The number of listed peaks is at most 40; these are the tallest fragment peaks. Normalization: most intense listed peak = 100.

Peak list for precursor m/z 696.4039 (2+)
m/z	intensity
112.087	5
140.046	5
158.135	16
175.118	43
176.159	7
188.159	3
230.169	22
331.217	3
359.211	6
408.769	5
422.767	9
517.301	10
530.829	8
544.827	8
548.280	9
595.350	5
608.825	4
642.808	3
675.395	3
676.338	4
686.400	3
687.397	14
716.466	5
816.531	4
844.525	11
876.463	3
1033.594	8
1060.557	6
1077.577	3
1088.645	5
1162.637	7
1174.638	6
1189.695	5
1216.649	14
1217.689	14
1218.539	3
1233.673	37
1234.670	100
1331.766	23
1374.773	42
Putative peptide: [+229.1629]-EK[+229.1629]QPFER
Assignment confidence: 99%
PTMs: a TMT 6/10/11-plex tag on the N-terminus and a TMT 6/10/11-plex tag on K2
Calculated mass: 1390.7974 Da
Precursor mass error: -3.0 ppm
Cleavages seen: 5 of 6
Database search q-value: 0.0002
Precursor neutral mass: 1390.793 Da
Matched peaks:
112.087	5	imm(R-NH3)
140.046	5	unknown
158.135	16	unknown
175.118	43	y1
176.159	7	unknown
188.159	3	unknown
230.169	22	cleaved tag
331.217	3	a1
359.211	6	b1
408.769	5	unknown
422.767	9	unknown
517.301	10	y6^2+
530.829	8	unknown
544.827	8	b5^2+
548.280	9	y4
595.350	5	unknown
608.825	4	unknown
642.808	3	unknown
675.395	3	unknown
676.338	4	y5
686.400	3	unknown
687.397	14	parent-H2O^2+
716.466	5	b2
816.531	4	a3
844.525	11	b3
876.463	3	unknown
1033.594	8	y6
1060.557	6	unknown
1077.577	3	unknown
1088.645	5	b5
1162.637	7	unknown
1174.638	6	unknown
1189.695	5	a6
1216.649	14	unknown
1217.689	14	b6
1218.539	3	unknown
1233.673	37	unknown
1234.670	100	unknown
1331.766	23	unknown
1374.773	42	unknown

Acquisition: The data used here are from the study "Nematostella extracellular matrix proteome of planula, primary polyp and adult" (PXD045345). Species: Nematostella vectensis. The study defines the extracellular matrix proteome (matrisome) of the sea anemone Nematostella vectensis and how it changes across life stages. Decellularized mesoglea from planula larvae (3 dpf), primary polyps (10 dpf) and adults was analysed in biological triplicates by TMT9plex quantitative proteomics with high pH fractionation. The sample: material: decellularized mesoglea (extracellular matrix). Proteins were digested with trypsin. Acquisition instrument: Q Exactive.